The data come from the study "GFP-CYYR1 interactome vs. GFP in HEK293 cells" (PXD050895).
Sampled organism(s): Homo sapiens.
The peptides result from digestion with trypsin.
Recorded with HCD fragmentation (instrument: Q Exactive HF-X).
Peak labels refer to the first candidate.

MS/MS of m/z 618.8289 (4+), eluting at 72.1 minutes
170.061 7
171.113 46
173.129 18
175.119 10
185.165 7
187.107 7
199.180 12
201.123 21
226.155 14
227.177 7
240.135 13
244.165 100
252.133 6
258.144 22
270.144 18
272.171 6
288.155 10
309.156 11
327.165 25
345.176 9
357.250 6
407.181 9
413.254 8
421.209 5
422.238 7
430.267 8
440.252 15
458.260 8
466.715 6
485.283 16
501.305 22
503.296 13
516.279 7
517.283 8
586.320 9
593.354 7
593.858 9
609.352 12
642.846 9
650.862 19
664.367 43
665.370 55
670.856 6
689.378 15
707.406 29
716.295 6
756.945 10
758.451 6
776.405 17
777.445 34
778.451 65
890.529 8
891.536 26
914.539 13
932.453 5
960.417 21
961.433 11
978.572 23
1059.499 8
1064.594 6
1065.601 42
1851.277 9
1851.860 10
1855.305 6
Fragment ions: 707.406 (y13 2+); 258.144 (y2-H2O); 960.417 (b8); 650.862 (y12 2+); 914.539 (y8); 756.945 (y14 2+); 407.181 (b7 2+); 593.858 (y11 2+ isotope); 1059.499 (b9); 593.354 (y11 2+); 758.451 (y6); 716.295 (b6)
Matches:
- SMERDPPFVLDASLGVINRVEK (0.90)
Chemical formula: C108H178N30O34S | Calculated mass: 2471.2842 Da | Error: +0.9 ppm | From protein: Phosphatidylinositol-3,5-bisphosphate 3-phosphatase MTMR2 (MTMR2, Q13614) | Location: 116-137 | Organism: Homo sapiens | Measured neutral mass: 2471.286 Da | Residues the ladder does not order: S1-P6, A12-L14, G15-V16, I17-K22
Looks chimeric with: GLSSLLYGSIPK, 2+, precursor 617.86. Ions: 171.113 (b2); 244.165 (y2); 345.176 (b4); 357.250 (y3); 458.260 (b5); 501.305 (y5); 664.367 (y6); 777.445 (y7); 890.529 (y8); 1064.594 (y10)